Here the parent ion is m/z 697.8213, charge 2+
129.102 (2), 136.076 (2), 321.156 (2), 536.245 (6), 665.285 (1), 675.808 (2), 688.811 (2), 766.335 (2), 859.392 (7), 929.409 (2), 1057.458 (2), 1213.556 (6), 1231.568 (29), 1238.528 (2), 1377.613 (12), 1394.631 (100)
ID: RTYDETYQRY (confidence 99%)
Molecular formula: C61H87N17O21; Calculated monoisotopic mass: 1393.6262 Da; Precursor error: +1.3 ppm; Intensity explained: 74%; Backbone bonds with an ion: 6 of 9; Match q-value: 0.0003; Source protein: Protein phosphatase 1 regulatory subunit 12A (PPP1R12A, O14974); Residues: 760-769; Precursor neutral mass: 1393.628 Da; Residues whose order the peaks leave open: T2-D4, Y7-Q8
Ion assignments: 859.392 -> y6, 1238.528 -> y9, 536.245 -> b4, 665.285 -> b5, 766.335 -> b6, 1057.458 -> b8, 1213.556 -> b9, 321.156 -> y2-NH3, 688.811 -> precursor-H2O^2, 1394.631 -> precursor, 136.076 -> Imm-Y

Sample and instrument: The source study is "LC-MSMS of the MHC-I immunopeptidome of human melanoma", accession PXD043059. The origin of the sample is Homo sapiens. Recorded for this sample: extract: MHC class I immunoprecipitated peptides. The workflow contained no protease digestion step. What were the spectra measured on? orbitrap.